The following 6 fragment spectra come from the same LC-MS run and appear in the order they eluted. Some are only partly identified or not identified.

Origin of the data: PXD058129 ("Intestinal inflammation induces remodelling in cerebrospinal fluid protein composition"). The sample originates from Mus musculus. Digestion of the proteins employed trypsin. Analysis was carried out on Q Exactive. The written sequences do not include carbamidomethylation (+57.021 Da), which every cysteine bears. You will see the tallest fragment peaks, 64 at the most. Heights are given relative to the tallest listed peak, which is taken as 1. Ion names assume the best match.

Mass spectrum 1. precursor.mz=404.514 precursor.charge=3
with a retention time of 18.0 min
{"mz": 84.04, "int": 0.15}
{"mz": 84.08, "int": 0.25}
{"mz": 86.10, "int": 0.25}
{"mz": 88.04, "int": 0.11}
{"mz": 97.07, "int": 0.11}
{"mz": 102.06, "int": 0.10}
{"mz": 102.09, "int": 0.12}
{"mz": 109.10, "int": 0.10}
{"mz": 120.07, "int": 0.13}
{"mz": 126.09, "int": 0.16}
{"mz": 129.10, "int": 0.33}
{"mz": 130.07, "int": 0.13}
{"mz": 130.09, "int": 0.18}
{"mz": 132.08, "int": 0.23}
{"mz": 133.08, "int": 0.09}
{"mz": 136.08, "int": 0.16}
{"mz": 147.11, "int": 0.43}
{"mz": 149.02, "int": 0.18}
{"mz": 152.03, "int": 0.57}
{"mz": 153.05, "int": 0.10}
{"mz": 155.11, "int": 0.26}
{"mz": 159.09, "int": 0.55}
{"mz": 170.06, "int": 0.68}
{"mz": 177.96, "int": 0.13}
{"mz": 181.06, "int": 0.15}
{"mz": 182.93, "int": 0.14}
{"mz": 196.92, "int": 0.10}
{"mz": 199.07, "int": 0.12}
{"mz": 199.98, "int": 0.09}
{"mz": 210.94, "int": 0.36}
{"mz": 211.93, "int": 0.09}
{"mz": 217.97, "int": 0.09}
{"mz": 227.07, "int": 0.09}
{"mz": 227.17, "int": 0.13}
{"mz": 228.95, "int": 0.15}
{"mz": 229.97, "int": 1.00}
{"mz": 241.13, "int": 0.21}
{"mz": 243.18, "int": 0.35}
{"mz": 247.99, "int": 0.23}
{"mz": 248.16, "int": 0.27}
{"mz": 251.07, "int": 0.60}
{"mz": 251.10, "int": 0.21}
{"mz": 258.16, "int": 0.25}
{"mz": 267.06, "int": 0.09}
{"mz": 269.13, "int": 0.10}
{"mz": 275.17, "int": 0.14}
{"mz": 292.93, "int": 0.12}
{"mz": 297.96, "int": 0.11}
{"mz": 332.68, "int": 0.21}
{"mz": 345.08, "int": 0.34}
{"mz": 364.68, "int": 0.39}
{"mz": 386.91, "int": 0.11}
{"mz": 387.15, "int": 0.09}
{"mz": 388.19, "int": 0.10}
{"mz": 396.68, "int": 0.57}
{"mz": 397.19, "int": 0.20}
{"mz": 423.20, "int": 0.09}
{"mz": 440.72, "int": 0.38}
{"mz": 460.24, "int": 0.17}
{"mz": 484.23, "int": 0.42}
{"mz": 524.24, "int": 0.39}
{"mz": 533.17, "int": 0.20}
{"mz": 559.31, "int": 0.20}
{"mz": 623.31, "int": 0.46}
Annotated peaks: 84.04 -> imm(E-H2O) | 88.04 -> imm(D) | 102.06 -> a1 | 227.07 -> b2-H2O | 275.17 -> y4++ | 332.68 -> y5++ | 440.72 -> y7++ | 484.23 -> y8++
Possible peptides:
1. EDSSEDRAFR (0.90)
Backbone bonds with an ion: 4 of 9 | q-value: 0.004 | Neutral mass: 1210.520 Da | Stretches of unproven order: E1-D2, S4-E5, R7-R10

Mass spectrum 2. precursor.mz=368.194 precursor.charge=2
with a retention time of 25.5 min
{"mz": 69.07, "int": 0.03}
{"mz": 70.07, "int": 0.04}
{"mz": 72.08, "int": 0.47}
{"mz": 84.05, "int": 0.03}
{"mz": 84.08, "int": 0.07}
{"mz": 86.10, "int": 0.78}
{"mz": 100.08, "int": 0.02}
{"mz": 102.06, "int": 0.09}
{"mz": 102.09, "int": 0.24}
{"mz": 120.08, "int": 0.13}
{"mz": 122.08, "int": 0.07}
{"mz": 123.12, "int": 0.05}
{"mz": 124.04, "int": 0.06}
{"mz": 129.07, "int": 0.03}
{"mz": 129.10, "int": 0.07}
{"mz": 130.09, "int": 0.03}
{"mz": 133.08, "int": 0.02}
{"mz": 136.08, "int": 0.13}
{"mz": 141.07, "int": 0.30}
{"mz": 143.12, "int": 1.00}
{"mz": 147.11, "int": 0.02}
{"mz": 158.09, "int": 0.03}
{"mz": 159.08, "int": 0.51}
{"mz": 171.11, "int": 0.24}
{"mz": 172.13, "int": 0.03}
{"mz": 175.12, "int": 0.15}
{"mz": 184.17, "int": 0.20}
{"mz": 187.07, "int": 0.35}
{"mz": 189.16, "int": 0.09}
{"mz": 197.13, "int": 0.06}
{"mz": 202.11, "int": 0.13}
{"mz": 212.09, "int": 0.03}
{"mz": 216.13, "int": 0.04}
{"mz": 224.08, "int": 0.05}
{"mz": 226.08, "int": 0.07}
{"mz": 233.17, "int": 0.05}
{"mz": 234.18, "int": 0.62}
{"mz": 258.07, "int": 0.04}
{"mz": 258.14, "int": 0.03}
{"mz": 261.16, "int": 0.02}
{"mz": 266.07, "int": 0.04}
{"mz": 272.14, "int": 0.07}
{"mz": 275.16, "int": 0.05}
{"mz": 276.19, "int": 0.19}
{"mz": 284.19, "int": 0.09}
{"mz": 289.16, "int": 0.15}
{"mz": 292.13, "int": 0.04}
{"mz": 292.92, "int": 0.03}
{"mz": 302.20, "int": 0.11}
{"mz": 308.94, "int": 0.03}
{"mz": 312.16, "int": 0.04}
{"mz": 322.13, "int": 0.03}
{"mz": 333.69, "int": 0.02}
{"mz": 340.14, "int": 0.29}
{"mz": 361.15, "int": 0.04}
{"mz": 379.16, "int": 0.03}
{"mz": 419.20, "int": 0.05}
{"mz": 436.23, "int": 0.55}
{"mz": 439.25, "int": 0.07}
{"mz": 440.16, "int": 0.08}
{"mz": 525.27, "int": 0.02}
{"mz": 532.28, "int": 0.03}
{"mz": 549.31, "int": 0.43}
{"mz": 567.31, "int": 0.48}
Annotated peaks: -
Possible peptides: unidentified
Neutral mass: 734.373 Da

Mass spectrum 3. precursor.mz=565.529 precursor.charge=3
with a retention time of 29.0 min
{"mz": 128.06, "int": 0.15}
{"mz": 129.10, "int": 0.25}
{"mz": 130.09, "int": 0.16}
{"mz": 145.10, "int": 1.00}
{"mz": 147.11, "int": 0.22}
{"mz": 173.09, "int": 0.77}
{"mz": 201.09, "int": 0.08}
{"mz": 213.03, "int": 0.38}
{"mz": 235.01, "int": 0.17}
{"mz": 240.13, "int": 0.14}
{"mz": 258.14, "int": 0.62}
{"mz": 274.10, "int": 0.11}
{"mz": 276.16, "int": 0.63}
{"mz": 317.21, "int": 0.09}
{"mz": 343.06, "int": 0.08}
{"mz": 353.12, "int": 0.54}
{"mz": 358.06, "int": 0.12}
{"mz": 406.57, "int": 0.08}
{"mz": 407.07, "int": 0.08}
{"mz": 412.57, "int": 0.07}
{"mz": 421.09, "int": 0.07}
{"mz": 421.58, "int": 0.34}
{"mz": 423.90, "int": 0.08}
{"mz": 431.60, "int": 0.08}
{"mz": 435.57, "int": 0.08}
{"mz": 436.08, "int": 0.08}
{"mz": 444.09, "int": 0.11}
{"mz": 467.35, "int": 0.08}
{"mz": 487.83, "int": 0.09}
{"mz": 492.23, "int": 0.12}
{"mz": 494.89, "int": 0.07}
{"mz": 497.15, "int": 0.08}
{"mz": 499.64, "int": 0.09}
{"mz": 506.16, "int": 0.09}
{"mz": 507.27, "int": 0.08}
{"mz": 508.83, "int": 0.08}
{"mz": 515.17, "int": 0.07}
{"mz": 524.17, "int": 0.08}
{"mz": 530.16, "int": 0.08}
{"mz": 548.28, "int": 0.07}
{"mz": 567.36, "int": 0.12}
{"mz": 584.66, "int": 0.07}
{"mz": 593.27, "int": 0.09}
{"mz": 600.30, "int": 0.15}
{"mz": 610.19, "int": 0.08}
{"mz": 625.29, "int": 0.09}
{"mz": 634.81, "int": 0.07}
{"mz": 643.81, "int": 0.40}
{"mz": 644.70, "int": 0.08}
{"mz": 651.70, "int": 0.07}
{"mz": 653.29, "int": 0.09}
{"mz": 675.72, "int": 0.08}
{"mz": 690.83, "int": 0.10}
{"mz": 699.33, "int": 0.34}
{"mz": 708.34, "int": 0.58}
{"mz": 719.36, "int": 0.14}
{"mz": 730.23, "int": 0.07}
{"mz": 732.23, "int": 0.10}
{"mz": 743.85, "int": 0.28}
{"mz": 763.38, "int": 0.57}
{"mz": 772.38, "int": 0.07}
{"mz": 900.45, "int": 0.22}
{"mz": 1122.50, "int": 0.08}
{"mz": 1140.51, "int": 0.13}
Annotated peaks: -
Possible peptides: unknown
Neutral mass: 1693.565 Da

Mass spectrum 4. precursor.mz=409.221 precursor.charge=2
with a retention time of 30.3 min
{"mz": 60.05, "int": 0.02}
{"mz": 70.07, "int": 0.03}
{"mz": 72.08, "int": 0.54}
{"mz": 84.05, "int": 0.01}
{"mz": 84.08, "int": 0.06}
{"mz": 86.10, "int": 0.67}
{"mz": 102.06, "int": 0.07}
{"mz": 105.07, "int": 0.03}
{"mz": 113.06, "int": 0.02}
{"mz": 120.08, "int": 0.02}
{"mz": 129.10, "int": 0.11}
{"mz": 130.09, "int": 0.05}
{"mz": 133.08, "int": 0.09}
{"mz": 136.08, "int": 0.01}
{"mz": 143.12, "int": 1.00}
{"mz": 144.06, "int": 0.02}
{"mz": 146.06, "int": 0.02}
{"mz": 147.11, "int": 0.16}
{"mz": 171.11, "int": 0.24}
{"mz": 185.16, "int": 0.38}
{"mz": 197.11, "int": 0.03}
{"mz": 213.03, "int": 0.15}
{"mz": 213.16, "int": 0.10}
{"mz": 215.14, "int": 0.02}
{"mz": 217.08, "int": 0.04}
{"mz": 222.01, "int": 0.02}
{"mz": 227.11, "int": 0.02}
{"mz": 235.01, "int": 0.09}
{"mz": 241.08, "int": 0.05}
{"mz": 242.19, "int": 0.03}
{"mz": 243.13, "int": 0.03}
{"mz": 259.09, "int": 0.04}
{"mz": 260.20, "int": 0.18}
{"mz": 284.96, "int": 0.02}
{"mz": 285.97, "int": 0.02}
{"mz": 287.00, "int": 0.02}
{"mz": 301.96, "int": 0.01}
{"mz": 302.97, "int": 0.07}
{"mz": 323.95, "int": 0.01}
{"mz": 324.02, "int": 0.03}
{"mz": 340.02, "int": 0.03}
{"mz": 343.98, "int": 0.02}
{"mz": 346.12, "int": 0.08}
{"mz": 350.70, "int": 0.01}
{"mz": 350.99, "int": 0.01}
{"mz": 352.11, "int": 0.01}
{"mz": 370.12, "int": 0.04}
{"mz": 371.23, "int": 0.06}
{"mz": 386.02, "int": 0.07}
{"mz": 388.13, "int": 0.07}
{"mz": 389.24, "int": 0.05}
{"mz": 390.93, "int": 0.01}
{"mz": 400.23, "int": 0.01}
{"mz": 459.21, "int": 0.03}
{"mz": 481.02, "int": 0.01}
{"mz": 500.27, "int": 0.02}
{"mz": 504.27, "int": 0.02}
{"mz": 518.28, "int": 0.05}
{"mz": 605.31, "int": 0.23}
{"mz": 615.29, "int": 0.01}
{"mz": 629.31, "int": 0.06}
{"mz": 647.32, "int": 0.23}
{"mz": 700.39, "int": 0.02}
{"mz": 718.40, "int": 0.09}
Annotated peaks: 84.05 -> imm(E-H2O) | 84.08 -> imm(K-NH3) | 86.10 -> imm(L/I) | 102.06 -> imm(E) | 129.10 -> y1-H2O | 130.09 -> y1-NH3 | 143.12 -> a2 | 147.11 -> y1 | 171.11 -> b2 | 215.14 -> internal LE-CO | 241.08 -> internal EE-H2O | 242.19 -> y2-H2O | 243.13 -> internal LE | 259.09 -> internal EE | 260.20 -> y2 | 370.12 -> internal EEE-H2O | 371.23 -> y3-H2O | 388.13 -> internal EEE | 389.24 -> y3 | 500.27 -> y4-H2O | 518.28 -> y4 | 629.31 -> y5-H2O | 647.32 -> y5
Possible peptides:
1. GLEEELK (0.90)
Backbone bonds with an ion: 5 of 6 | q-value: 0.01 | Neutral mass: 816.427 Da | Stretches of unproven order: G1-L2

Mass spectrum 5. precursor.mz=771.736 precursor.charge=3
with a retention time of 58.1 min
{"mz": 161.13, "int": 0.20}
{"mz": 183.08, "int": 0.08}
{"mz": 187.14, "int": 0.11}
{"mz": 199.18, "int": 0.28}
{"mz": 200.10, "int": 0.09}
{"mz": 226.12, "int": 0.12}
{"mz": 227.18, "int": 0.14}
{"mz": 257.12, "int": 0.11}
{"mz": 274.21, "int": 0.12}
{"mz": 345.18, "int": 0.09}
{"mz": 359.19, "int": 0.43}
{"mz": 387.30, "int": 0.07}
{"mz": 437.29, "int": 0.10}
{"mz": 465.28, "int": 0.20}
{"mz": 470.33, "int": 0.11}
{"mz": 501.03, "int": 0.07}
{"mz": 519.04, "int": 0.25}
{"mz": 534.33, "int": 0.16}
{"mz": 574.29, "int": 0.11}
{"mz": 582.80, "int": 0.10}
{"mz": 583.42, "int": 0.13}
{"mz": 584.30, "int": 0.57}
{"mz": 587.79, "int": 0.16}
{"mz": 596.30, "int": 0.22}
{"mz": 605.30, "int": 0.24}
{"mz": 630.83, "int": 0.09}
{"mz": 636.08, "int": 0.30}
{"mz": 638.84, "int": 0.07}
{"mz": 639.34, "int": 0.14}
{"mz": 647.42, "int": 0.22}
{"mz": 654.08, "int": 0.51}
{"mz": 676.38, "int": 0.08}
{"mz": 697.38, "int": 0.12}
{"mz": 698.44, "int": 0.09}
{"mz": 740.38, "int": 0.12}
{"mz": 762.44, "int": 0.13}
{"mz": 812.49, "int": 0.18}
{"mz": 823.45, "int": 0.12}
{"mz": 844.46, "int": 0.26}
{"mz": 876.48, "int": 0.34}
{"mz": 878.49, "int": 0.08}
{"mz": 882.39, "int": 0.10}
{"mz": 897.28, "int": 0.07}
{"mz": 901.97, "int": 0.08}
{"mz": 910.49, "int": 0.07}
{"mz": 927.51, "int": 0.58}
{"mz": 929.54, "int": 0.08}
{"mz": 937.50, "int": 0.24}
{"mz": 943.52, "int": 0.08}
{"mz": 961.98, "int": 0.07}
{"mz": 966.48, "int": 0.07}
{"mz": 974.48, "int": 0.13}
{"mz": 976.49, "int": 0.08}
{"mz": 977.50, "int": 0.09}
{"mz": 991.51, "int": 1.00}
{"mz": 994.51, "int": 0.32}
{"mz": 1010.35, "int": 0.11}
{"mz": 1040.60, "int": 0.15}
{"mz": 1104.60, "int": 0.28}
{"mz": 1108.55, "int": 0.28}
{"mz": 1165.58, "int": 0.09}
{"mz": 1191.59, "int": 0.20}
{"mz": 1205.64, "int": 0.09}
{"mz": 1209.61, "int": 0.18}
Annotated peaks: -
Possible peptides: no reliable match
Neutral mass: 2312.186 Da

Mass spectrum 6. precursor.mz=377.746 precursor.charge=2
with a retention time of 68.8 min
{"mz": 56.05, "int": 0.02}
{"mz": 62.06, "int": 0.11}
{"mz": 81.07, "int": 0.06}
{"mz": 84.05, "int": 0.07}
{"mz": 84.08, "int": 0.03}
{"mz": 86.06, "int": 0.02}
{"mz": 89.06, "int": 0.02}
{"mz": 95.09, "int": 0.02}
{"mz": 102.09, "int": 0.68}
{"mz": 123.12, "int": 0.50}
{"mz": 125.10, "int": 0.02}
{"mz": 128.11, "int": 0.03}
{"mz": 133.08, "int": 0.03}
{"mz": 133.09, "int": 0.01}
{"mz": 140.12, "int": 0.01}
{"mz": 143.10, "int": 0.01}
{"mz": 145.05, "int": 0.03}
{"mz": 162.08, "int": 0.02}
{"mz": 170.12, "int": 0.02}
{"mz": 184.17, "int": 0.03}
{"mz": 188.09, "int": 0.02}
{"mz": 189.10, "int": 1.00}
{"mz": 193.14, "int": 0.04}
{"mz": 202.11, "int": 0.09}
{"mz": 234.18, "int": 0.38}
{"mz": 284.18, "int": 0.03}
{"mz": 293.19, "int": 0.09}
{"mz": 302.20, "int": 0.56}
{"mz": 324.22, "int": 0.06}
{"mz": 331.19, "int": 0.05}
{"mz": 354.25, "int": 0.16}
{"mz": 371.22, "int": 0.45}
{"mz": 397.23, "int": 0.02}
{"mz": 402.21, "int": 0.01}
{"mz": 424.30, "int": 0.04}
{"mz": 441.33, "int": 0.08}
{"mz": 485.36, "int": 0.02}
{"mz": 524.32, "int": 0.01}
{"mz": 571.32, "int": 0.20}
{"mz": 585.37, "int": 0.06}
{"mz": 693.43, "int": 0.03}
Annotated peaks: -
Possible peptides: no peptide assigned
Neutral mass: 753.477 Da